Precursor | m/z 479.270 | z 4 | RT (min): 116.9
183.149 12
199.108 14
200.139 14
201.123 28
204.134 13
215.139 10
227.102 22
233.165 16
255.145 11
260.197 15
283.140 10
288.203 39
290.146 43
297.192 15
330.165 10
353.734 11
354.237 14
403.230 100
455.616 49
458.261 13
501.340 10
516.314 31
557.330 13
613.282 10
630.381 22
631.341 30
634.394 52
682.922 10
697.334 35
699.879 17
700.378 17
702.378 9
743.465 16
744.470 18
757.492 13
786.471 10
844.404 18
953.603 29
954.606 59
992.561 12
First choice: KSLEVTKPELSADILDR (confidence 99%)
Formula: C83H144N22O29
Bonds covered: 8 of 16
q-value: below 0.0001
From protein: Cell shape-determining protein MreB (mreB-1, Q8KEY5)
Taxon: Chlorobaculum tepidum
Observed mass: 1913.051 Da
Assigned peaks: 290.146 (y2+) | 403.230 (y3+) | 516.314 (y4+) | 631.341 (y5+) | 702.378 (y6+) | 458.261 (b4+) | 557.330 (b5+) | 786.471 (b7+) | 699.879 (b13++) | 199.108 (b2-NH3+) | 330.165 (int. SLE) | 613.282 (int. PELSAD) | 700.378 (b13++ M+1)
Probably co-isolated: APGGAKPLIEAGLLK, 3+, precursor 478.96. Ions: 260.197 (y2+) | 283.140 (b4+) | 501.340 (y5+) | 630.381 (y6+) | 743.465 (y7+) | 953.603 (y9+)

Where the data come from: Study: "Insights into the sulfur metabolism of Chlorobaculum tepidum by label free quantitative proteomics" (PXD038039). In terms of species, the sample is from Chlorobaculum tepidum TLS. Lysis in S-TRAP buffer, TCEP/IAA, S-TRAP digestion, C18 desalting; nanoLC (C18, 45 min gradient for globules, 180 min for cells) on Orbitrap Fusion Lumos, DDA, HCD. Recorded for this sample: material: whole cell lysate; time: 20 hours post incubation. Enzyme used for proteolysis: trypsin. How were the ions fragmented? By HCD.